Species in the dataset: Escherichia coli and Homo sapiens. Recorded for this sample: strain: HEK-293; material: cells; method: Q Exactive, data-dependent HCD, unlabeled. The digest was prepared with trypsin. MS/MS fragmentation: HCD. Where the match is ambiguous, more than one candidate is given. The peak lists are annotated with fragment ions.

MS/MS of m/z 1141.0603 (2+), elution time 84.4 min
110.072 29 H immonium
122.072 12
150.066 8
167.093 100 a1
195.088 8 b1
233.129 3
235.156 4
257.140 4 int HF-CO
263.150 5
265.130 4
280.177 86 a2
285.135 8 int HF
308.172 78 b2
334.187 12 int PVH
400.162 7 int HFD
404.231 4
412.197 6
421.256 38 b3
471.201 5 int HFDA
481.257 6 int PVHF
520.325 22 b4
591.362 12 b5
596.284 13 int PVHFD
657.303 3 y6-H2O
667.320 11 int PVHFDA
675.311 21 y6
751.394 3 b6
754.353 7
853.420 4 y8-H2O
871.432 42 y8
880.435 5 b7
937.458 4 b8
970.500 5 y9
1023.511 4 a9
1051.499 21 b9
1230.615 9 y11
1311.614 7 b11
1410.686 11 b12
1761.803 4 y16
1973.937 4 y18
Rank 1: [+57.0215]-HIIVAC[+57.0215]EGNPYVPVHFDASV
Match confidence: likely
Other possibilities: H[+57.0215]IIVAC[+57.0215]EGNPYVPVHFDASV - long shot